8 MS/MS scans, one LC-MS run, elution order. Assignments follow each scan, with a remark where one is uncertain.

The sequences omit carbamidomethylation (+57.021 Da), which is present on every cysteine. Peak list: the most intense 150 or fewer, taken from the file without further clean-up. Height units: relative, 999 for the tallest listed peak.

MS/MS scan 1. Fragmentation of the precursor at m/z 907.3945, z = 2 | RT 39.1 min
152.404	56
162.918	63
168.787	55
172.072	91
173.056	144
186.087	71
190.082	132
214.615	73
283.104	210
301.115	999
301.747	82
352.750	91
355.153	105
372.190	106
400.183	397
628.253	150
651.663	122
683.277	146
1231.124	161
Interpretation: DGQVLNESTQNHDDLE (confidence 0.45); or DGQVINESTQNHDDLE (confidence 0.45)
Mass alone cannot separate the I and L versions.
Fragment matches under the best match: 628.253 is y5, 173.056 is b2, 301.115 is b3, 400.183 is b4, 283.104 is b3-H2O, 372.190 is a4, 186.087 is internal GQ

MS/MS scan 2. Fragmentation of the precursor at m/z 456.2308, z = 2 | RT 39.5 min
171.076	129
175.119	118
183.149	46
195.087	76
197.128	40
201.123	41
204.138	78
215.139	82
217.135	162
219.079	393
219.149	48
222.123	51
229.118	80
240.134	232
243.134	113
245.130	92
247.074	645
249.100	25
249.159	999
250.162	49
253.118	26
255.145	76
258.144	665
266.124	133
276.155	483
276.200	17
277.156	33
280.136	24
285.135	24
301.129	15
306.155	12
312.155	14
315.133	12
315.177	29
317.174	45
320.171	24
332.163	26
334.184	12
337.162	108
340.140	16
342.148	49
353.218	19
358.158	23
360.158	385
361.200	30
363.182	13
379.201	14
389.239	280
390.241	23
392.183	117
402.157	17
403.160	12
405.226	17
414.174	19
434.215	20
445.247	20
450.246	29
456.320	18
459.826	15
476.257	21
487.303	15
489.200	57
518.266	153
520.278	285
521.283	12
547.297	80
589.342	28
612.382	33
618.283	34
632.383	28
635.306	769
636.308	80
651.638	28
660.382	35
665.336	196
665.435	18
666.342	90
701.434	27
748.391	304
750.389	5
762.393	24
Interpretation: YIDMIEK (confidence 0.95)
Calculated mass: 910.4470 Da | Mass error: +0.0 ppm | Order not fixed by the main ion series: E6-K7
Fragment matches: 276.155 is y2, 389.239 is y3, 520.278 is y4, 635.306 is y5, 748.391 is y6, 392.183 is b3, 258.144 is y2-H2O, 618.283 is y5-NH3, 249.159 is a2, 201.123 is internal ID-CO, 215.139 is internal IE-CO, 217.135 is internal MI-CO, 219.079 is internal DM-CO, 229.118 is internal ID, 243.134 is internal IE, 245.130 is internal MI, 247.074 is internal DM, 360.158 is internal IDM, 489.200 is internal DMIE, 250.162 is a2 iso1, 277.156 is y2 iso1, 390.241 is y3 iso1, 521.283 is y4 iso1, 636.308 is y5 iso1

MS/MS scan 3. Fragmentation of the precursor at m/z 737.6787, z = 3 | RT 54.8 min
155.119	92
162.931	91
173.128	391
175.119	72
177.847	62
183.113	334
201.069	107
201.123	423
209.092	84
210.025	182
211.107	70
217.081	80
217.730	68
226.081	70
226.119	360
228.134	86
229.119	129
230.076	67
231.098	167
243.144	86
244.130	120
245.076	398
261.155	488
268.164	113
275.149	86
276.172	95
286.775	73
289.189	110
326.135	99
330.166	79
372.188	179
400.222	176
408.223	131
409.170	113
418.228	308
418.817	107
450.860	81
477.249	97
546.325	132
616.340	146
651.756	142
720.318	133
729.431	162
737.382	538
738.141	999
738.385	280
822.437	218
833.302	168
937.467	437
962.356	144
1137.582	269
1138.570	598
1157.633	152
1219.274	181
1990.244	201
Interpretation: MDKNNDDQISLDEFKEAAK (confidence 0.90)
Calculated mass: 2210.0161 Da | Mass error: -0.8 ppm | Order not fixed by the main ion series: M1-D7, Q8-I9, S10-L11, E13-F14, A17-K19
Fragment matches: 289.189 is y3, 418.228 is y4, 546.325 is y5, 822.437 is y7, 937.467 is y8, 1137.582 is y10, 833.302 is b7, 201.123 is y2-NH3, 400.222 is y4-H2O

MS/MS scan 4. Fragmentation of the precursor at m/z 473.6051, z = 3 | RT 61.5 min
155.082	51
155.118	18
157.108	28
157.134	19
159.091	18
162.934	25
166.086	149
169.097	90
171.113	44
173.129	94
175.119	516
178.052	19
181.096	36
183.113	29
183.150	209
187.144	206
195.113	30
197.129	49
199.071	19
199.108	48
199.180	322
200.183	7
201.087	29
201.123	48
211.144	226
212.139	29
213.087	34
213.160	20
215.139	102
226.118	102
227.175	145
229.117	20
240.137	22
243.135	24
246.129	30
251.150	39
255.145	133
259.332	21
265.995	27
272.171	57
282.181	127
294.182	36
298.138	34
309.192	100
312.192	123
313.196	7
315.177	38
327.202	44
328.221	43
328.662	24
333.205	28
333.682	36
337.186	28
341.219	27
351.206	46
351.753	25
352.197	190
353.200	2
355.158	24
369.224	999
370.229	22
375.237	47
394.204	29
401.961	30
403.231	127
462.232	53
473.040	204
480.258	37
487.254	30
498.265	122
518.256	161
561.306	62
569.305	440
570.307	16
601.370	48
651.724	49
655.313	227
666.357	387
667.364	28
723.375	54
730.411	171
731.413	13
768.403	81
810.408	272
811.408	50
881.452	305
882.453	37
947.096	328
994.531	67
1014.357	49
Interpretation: LITPLASGPAEPPR (confidence 0.99)
Calculated mass: 1417.7929 Da | Mass error: +0.4 ppm | Order not fixed by the main ion series: none
Fragment matches: 175.119 is y1, 272.171 is y2, 369.224 is y3, 498.265 is y4, 569.305 is y5, 666.357 is y6, 333.682 is y6 2+, 723.375 is y7, 810.408 is y8, 881.452 is y9, 994.531 is y10, 227.175 is b2, 328.221 is b3, 157.108 is y1-H2O, 255.145 is y2-NH3, 352.197 is y3-NH3, 480.258 is y4-H2O, 199.180 is a2, 155.082 is internal GP, 169.097 is internal PA, 171.113 is internal TP-CO, 181.096 is internal TP-H2O, 183.150 is internal PL-CO, 187.144 is internal IT-CO, 195.113 is internal PP, 197.129 is internal IT-H2O, 199.108 is internal TP, 201.087 is internal AE, 211.144 is internal PL, 215.139 is internal IT, 226.118 is internal GPA, 282.181 is internal PLA, 294.182 is internal ITP-H2O, 298.138 is internal PAE, 312.192 is internal ITP, 355.158 is internal GPAE, 200.183 is a2 iso1, 313.196 is internal ITP iso1, 353.200 is y3-NH3 iso1, 370.229 is y3 iso1, 570.307 is y5 iso1, 667.364 is y6 iso1, 811.408 is y8 iso1, 882.453 is y9 iso1

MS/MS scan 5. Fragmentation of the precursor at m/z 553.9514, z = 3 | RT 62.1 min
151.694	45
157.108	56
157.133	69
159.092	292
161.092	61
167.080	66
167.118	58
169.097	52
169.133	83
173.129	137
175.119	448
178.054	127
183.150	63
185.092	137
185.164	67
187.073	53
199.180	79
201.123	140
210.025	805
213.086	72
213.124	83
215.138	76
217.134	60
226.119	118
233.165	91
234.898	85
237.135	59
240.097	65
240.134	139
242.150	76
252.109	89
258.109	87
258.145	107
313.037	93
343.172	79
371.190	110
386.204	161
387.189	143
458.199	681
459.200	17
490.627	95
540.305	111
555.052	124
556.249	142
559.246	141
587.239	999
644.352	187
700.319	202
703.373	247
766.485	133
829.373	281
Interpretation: RDADELEKWIQEK (confidence 0.98)
Calculated mass: 1658.8264 Da | Mass error: +3.6 ppm | Order not fixed by the main ion series: R1-A3, W9-K13
Fragment matches: 703.373 is y5, 343.172 is b3, 458.199 is b4, 587.239 is b5, 700.319 is b6, 829.373 is b7, 258.145 is y2-H2O, 386.204 is y3-H2O, 387.189 is y3-NH3, 559.246 is a5, 187.073 is internal DA, 240.097 is internal QE-H2O, 242.150 is internal IQ, 258.109 is internal QE, 371.190 is internal IQE, 159.092 is W immonium, 459.200 is b4 iso1

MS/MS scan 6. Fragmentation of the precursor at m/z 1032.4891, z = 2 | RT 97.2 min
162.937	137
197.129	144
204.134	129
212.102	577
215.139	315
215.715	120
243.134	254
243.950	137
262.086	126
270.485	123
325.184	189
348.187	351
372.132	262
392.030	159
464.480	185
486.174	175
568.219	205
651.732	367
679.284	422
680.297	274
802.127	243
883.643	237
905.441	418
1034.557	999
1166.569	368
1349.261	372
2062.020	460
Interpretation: ELAPNCNVNFLLSEDGSGK (confidence 0.90)
Calculated mass: 2062.9630 Da | Mass error: +0.3 ppm | Order not fixed by the main ion series: E1-L2, A3-V8, N9-L12, S13-D15, G16-S17, G18-K19
Fragment matches: 204.134 is y2, 348.187 is y4, 679.284 is y7, 1166.569 is y11, 243.134 is b2, 215.139 is a2, 372.132 is internal PNC, 486.174 is internal PNCN

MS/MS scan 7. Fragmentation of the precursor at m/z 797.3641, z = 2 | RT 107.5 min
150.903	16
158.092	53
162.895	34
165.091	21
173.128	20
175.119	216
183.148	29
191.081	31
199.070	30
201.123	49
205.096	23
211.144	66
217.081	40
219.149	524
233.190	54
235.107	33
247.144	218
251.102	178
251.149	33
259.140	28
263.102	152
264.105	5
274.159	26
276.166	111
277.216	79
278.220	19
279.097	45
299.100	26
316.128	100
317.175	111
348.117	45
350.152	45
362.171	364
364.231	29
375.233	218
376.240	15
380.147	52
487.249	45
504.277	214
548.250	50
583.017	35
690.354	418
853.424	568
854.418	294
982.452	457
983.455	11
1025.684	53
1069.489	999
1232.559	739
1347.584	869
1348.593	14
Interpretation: VFDYSEYWEVTR (confidence 0.99)
Calculated mass: 1592.7147 Da | Mass error: -0.7 ppm | Order not fixed by the main ion series: V1-F2
Fragment matches: 175.119 is y1, 276.166 is y2, 375.233 is y3, 504.277 is y4, 690.354 is y5, 853.424 is y6, 982.452 is y7, 1069.489 is y8, 1232.559 is y9, 1347.584 is y10, 247.144 is b2, 362.171 is b3, 158.092 is y1-NH3, 259.140 is y2-NH3, 487.249 is y4-NH3, 219.149 is a2, 173.128 is internal VT-CO, 199.070 is internal SE-H2O, 201.123 is internal VT, 217.081 is internal SE, 235.107 is internal FD-CO, 251.102 is internal YS, 263.102 is internal FD, 279.097 is internal DY, 316.128 is internal WE, 350.152 is internal YW, 380.147 is internal YSE, 264.105 is internal FD iso1, 376.240 is y3 iso1, 983.455 is y7 iso1, 1348.593 is y10 iso1

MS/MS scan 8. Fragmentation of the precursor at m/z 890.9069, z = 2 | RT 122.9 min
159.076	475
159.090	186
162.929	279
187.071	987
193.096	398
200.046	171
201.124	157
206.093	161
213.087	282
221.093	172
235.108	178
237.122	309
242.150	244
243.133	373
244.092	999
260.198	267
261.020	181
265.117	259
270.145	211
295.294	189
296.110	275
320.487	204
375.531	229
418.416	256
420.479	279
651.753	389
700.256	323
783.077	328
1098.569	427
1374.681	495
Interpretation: DAGYEFDICYTSVLK (confidence 0.90)
Calculated mass: 1779.8026 Da | Mass error: -1.9 ppm | Order not fixed by the main ion series: D1-A2, E5-F6, D7-V13, L14-K15
Fragment matches: 260.198 is y2, 1098.569 is y9, 1374.681 is y11, 187.071 is b2, 244.092 is b3, 159.076 is a2

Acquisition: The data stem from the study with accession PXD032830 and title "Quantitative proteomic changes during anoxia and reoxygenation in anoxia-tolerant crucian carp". Tissue lysis, acetone precipitation, reduction and alkylation, trypsin digestion, ZipTip C18 cleanup; nano-LC on a 50 cm PepMap C18 column with a Q Exactive, data-dependent top-10 HCD, label-free quantification. Experimental condition: organism: Carassius carassius. Digestion protease: trypsin. Data were collected on Q Exactive.